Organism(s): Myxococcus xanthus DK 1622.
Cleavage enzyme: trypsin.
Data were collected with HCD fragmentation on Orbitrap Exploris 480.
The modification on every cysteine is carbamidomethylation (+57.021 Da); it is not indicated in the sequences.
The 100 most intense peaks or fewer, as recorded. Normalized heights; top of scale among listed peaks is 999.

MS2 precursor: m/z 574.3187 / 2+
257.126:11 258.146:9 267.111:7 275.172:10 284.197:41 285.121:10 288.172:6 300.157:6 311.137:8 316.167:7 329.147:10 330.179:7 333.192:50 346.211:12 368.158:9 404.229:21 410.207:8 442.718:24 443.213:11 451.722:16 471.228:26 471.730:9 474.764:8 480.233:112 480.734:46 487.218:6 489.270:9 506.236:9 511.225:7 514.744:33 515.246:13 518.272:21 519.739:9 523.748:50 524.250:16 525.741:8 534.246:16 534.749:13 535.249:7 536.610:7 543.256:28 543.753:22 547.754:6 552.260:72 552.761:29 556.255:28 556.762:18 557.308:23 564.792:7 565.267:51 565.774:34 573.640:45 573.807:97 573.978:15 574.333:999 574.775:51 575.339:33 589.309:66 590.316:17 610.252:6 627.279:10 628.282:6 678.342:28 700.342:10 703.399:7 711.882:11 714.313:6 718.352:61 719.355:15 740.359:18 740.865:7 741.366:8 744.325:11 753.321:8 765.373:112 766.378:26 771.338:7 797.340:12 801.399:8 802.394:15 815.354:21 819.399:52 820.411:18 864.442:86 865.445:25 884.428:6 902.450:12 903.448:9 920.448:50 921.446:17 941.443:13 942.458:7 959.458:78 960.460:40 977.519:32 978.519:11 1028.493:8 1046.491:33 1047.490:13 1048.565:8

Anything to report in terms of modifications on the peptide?
Modifications to report: none.

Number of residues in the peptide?
It contains 12 residues.

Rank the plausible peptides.
VAIVSGQTSSAK, probability 99%

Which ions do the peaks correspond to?
284.20 (b_3), 489.27 (y_10(2+)), 678.34 (y_7), 765.37 (y_8), 766.38 (y_8+i), 864.44 (y_9), 865.45 (y_9+i), 977.52 (y_10), 978.52 (y_10+i), 1048.57 (y_11)

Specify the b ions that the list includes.
b3.

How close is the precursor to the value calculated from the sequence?
Computed m/z 574.3195, giving -1.4 ppm error.

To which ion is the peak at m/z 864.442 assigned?
You are looking at y_9 at m/z 864.442, which corresponds to the last 9 residues (VSGQTSSAK), charge 1+.